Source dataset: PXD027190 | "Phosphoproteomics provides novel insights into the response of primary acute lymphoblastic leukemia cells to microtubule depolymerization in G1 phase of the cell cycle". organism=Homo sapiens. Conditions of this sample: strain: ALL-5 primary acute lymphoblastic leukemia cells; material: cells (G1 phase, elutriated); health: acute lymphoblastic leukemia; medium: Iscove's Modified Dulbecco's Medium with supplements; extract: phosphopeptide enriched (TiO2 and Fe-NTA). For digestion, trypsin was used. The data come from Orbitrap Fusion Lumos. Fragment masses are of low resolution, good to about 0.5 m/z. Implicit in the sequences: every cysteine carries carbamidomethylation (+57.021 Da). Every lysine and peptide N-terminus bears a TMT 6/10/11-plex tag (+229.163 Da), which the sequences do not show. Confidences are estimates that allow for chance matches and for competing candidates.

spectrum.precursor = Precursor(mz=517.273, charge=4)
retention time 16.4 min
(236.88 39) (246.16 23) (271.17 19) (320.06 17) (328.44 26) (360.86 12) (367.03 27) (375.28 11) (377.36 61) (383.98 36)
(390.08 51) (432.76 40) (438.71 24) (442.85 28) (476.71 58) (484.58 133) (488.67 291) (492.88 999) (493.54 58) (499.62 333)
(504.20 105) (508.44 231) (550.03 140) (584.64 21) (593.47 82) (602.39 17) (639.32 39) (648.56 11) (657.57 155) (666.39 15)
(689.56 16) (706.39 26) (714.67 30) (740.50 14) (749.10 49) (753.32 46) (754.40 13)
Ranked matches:
  KEPAITSQNS(ph)PEAR	0.99
PTMs: phosphorylation on S10
Theoretical neutral mass: 2065.0611 Da
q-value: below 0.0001
Measured neutral mass: 2065.063 Da
Order taken from the database: K1-A4, S10-E12, A13-R14
Peak labels: y2 at 246.16, y5 at 639.32, y6 at 753.32, y6++ at 377.36, y8++ at 484.58, b4++ at 442.85, b5++ at 499.62, b6++ at 550.03, b7++ at 593.47, b8++ at 657.57, b9++ at 714.67, y6-H3PO4++ at 328.44, b10-H3PO4++ at 749.10, prec-H3PO4++++ at 492.88, y6 13C at 754.40